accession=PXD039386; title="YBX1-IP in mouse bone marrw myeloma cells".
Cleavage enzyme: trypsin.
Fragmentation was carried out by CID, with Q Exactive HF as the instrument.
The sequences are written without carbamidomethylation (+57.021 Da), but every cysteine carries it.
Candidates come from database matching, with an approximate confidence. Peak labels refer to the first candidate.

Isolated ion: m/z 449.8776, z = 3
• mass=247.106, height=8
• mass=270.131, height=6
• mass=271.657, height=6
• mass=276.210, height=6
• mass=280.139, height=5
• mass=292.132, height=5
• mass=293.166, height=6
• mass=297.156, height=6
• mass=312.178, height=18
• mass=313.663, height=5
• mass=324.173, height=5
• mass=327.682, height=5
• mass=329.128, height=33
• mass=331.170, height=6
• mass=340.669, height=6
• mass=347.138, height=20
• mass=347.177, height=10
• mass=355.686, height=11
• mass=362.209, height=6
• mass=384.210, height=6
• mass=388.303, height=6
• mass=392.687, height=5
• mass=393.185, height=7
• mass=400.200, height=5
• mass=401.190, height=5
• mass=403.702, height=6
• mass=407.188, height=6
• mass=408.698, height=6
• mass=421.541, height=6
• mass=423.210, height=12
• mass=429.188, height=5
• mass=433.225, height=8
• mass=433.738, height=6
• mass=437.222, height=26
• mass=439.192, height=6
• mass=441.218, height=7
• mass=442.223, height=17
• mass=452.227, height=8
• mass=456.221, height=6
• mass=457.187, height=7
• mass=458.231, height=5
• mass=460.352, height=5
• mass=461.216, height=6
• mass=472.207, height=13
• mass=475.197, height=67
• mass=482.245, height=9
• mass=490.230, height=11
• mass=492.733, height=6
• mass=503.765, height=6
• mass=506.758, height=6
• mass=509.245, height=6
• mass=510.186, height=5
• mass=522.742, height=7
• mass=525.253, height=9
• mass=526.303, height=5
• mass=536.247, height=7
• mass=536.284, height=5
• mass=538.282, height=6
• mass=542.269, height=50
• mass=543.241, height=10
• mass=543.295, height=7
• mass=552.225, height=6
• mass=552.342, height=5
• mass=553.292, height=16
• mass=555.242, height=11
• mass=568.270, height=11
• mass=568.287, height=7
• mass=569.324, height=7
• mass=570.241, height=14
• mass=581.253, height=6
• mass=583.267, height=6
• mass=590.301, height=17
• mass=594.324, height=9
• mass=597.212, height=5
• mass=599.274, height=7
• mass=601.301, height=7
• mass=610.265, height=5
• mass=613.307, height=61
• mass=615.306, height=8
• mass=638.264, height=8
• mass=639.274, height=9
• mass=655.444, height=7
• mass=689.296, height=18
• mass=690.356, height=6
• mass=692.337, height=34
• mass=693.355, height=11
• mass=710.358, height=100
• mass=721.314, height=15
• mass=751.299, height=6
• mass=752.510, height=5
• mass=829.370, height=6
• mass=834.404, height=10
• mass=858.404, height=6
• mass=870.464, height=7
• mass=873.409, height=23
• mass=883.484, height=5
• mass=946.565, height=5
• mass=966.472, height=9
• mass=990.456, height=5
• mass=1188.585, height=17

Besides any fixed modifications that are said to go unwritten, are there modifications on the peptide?
The answer is no.

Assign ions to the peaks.
312.178 (y2); 441.218 (y3); 542.269 (y4); 613.307 (y5); 710.358 (y6); 355.686 (y6^2); 873.409 (y7); 437.222 (y7^2); 347.138 (b3); 475.197 (b4); 638.264 (b5); 423.210 (y3-H2O); 692.337 (y6-H2O); 492.733 (y8-NH3^2); 329.128 (b3-H2O); 457.187 (b4-H2O); 610.265 (a5); 292.132 (QY internal); 439.192 (ATEH internal); 536.247 (PATEH internal)

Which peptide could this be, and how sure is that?
CSVQYPATEHR [0.99]

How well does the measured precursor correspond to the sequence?
Against the calculated m/z of 449.8752, the error is +5.4 ppm.

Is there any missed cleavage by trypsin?
Zero.